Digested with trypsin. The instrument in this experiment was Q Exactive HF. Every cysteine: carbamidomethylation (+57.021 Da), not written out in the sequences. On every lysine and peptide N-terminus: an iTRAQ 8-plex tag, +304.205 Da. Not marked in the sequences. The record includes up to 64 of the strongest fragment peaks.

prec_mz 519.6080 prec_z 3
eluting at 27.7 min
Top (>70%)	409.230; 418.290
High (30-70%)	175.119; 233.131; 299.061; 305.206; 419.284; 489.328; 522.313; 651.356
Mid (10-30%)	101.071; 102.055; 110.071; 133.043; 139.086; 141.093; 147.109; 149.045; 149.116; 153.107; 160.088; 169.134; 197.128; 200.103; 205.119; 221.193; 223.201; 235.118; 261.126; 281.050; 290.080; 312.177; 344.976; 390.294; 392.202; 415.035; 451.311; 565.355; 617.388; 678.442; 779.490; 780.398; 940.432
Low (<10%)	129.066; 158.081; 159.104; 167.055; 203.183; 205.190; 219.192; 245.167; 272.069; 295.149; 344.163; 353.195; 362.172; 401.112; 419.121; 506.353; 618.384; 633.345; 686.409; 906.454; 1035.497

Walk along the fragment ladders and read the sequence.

The precursor at m/z 519.6080, charge 3+, has a neutral mass of 1555.802 Da.

y series | from C-terminus | start H2O + H+ (19.018):
y1 175.119: +156.101 = R
y2 312.177: +137.058 = H
y3 409.230: +97.053 = P
y4 522.313: +113.083 = L/I
y5 651.356: +129.043 = E
y6 780.398: +129.042 = E
y7 940.432: +160.034 = C(+57.02)
MH+ minus the last y ion: 616.38 = unidentified residues

b series, N-terminal end first, starting from the mass of a proton (1.007):
b1 418.290: +417.283 = L/I with the terminal +304.21
b2 489.328: +71.038 = A
b3 617.388: +128.060 = Q
b5 906.454: +289.066 = a gap that may be C(+57.02) + E (this step gives no order)
b6 1035.497: +129.043 = E

The spectrum is assigned to IAQCEELPHR, calculated mass 1555.808 Da. The steps do not tell L from I, so the letters chosen there are not shown by the ladders.

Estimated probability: 99%
Fragment annotation: {"418.29": "b1", "409.23": "y3", "489.33": "b2", "175.12": "y1", "651.36": "y5", "522.31": "y4", "617.39": "b3", "940.43": "y7", "133.04": "imm C(cam)", "780.40": "y6", "101.07": "imm Q", "110.07": "imm H", "205.12": "y3++", "102.06": "imm E", "312.18": "y2", "392.20": "y3-NH3", "200.10": "int(AQ)", "290.08": "int(CE)", "235.12": "int(PH)", "419.12": "int(CEE)", "1035.50": "b6", "295.15": "y2-NH3", "906.45": "b5", "633.35": "y5-H2O", "272.07": "int(CE-H2O)", "401.11": "int(CEE-H2O)"}